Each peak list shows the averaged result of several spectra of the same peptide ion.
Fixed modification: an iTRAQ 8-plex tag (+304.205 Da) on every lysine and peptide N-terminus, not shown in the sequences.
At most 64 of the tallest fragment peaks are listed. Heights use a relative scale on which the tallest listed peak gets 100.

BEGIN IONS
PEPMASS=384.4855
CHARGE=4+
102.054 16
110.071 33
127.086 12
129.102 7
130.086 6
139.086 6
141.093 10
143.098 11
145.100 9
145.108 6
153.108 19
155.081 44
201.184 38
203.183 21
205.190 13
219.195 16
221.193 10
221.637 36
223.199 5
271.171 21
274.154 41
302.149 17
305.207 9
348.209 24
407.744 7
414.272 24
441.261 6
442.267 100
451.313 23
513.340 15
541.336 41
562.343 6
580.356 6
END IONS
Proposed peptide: HVPGFIEK, 0.99
Elemental formula: C58[13C]14H115N17[15N]2O17 | Monoisotopic mass: 1533.9129 Da | Intensity explained: 65% | From protein: Peroxiredoxin-2B (PRXIIB, Q9XEX2) | Position in protein: 55-62 | Organism: Arabidopsis thaliana
Marked peaks: imm(E) 102.054, imm(H) 110.071, PG-CO internal 127.086, PG internal 155.081, b1++ 221.637, b2++ 271.171, PGF internal 302.149, tag ion 305.207, b4++ 348.209, a1 414.272, b1 442.267, y1 451.313, a2 513.340, b2 541.336, y2-H2O 562.343, y2 580.356

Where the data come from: The biological material was derived from Arabidopsis thaliana. The method of fragmentation was HCD.